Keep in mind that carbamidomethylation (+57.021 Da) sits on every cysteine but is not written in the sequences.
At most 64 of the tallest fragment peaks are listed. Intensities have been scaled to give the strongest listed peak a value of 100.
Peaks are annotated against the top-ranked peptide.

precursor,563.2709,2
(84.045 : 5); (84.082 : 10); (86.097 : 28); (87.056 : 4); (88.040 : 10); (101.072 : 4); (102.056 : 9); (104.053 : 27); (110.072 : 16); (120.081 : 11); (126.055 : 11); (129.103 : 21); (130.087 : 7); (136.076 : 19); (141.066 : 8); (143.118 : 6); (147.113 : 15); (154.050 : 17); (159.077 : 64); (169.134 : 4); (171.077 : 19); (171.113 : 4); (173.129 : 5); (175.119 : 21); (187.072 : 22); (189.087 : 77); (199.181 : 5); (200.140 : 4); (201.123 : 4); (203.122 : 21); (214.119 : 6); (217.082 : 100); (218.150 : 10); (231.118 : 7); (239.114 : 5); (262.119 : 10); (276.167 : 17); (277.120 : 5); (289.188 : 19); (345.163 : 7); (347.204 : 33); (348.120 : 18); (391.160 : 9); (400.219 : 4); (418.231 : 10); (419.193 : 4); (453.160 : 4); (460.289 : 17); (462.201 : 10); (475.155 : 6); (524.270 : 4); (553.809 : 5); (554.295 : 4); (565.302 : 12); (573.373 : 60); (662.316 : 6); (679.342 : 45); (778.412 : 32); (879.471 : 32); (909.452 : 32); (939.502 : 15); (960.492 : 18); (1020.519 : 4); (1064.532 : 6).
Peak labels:
147.113	y1 +K
218.150	y2 +A
289.188	y3 +A
418.231	y4 +E
565.302	y5 +F
679.342	y6 +N
778.412	y7 +V
909.452	y8 +M
217.082	b2 +SE
348.120	b3 +M
129.103	y1-H2O
130.087	y1-NH3
200.140	y2-H2O
201.123	y2-NH3
400.219	y4-H2O
662.316	y6-NH3
189.087	a2
203.122	internal-MV-CO
214.119	internal-VN
231.118	internal-MV
262.119	internal-NF
277.120	internal-FE
345.163	internal-MVN
391.160	internal-NFE
419.193	internal-FEAA
462.201	internal-NFEA
84.045	Imm-E-H2O
84.082	Imm-K-NH3
87.056	Imm-N
102.056	Imm-E
104.053	Imm-M
120.081	Imm-F
Ranking:
1. SEMVNFEAAK, probability 0.99
PTMs: none
Theoretical neutral mass: 1124.5172 Da
Mass error: +8.9 ppm
Intensity explained: 53%
Bond coverage: 8 of 9
From protein: Coatomer subunit gamma (SMACR_05435, A0A8S8ZPL8)
Residues: 280-289
Taxon: Sordaria macrospora
Order taken from the database: S1-E2

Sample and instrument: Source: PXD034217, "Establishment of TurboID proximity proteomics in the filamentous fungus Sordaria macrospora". The biological source of the sample is Sordaria macrospora. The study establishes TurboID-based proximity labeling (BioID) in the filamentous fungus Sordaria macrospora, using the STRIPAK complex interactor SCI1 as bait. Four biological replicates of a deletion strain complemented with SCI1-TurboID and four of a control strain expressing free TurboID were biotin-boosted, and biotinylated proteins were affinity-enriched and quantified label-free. Conditions of this sample: material: mycelium; medium: Sordaria Westergaard's medium with 50 nM biotin and 40 mg/L arginine; time: 4 days growth; treatment: biotin boost 10 µM, 30 min; extract: biotin affinity purification (Strep-Tactin). The peptides come from proteins digested with trypsin. Source instrument: Q Exactive HF. The software merged each recognised isotope cluster into one peak at charge 1.